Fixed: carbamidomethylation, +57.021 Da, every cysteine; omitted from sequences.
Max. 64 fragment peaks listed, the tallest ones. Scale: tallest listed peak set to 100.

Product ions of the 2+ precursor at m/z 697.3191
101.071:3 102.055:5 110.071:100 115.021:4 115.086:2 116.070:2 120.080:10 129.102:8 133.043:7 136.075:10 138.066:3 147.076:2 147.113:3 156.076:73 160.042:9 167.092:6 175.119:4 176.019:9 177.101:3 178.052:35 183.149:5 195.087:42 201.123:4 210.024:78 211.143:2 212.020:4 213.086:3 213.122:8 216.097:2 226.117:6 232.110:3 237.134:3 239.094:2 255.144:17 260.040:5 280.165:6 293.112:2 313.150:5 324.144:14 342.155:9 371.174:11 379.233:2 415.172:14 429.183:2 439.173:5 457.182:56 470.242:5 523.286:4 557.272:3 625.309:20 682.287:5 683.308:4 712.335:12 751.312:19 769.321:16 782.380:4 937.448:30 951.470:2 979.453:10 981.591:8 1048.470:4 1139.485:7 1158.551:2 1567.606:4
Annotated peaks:
- 156.076: y1
- 255.144: y2
- 415.172: y3
- 625.309: y5
- 712.335: y6
- 937.448: y8
- 195.087: b2
- 342.155: b3
- 457.182: b4
- 682.287: b6
- 769.321: b7
- 979.453: b9
- 1139.485: b10
- 138.066: y1-H2O
- 237.134: y2-H2O
- 324.144: b3-H2O
- 439.173: b4-H2O
- 751.312: b7-H2O
- 167.092: a2
- 429.183: a4
- 183.149: int PL-CO
- 211.143: int PL
- 213.086: int DP
- 216.097: int QS
- 226.117: int PQ
- 313.150: int PQS
- 371.174: int PLC
- 470.242: int PLCV
- 523.286: int PQSPL
- 683.308: int PQSPLC
- 101.071: immonium Q
- 110.071: immonium H
- 120.080: immonium F
- 133.043: immonium C(cam)
Potential peptides:
#1 HGFDPQSPLCVH (0.99)
Mods: only the fixed ones | Chemical formula: C61H88N18O18S | Calculated mass: 1392.6245 Da | Intensity explained: 69% | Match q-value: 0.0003 | Species: Homo sapiens | Termini: one end was not made by the enzyme

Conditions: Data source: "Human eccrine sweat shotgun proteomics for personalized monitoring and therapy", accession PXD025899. The material is from Homo sapiens. Recorded for this sample: material: eccrine sweat; clinical group: healthy. Protease: trypsin. Data acquired on Q Exactive Plus. Peaks come from MaxQuant's processed lists, in which most multiply charged fragments are given as 1+.